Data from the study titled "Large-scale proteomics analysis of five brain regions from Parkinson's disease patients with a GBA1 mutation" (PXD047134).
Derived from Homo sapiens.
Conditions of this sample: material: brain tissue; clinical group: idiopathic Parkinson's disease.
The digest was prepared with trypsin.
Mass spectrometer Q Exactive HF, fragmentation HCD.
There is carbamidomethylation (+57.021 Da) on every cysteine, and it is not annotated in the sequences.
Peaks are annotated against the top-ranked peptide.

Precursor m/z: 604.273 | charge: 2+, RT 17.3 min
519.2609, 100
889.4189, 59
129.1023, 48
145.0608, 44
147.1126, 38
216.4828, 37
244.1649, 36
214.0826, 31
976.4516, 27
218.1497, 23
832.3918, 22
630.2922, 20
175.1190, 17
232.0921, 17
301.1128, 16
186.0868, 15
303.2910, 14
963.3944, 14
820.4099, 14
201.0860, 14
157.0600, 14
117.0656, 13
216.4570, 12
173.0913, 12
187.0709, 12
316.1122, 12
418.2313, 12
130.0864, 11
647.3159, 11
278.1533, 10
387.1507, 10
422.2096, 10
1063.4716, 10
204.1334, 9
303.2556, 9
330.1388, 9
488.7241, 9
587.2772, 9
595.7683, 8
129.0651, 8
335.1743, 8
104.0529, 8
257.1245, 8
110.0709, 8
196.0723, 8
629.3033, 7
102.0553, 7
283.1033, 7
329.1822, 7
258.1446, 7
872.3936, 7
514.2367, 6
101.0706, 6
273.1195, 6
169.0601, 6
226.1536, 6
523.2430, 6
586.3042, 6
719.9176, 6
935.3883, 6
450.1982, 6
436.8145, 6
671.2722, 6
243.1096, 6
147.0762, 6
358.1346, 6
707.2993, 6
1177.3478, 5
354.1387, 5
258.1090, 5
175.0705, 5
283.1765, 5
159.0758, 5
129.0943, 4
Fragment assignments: 147.11 -> y(1)+, 278.15 -> y(2)+, 335.17 -> y(3)+, 422.21 -> y(4)+, 519.26 -> y(5)+, 647.32 -> y(6)+, 832.39 -> y(8)+, 889.42 -> y(9)+, 976.45 -> y(10)+, 488.72 -> y(10)++, 1063.47 -> y(11)+, 145.06 -> b(2)+, 232.09 -> b(3)+, 129.10 -> y(1)-H2O+, 130.09 -> y(1)-NH3+, 629.30 -> y(6)-H2O+, 630.29 -> y(6)-NH3+, 872.39 -> y(9)-NH3+, 523.24 -> y(11)-H2O++, 214.08 -> b(3)-H2O+, 301.11 -> b(4)-H2O+, 358.13 -> b(5)-H2O+, 671.27 -> b(8)-H2O+, 117.07 -> a(2)+, 147.08 -> SS-CO internal, 157.06 -> SS-H2O internal, 175.07 -> SS internal, 186.09 -> GQ internal, 243.11 -> GGQ internal, 257.12 -> QQ internal, 330.14 -> SGGQ internal, 101.07 -> imm. Q, 104.05 -> imm. M
Hits:
1. SGSSGGQQPSGMK: 0.99
Mods: none
Formula: C46H78N16O20S
Monoisotopic mass: 1206.5299 Da
Cleavages seen: 10 of 12
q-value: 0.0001
Protein: MICOS complex subunit MIC25 (CHCHD6, Q9BRQ6)
Species: Homo sapiens
Neutral mass: 1206.531 Da
Residues whose order the peaks leave open: S1-G2, G6-Q7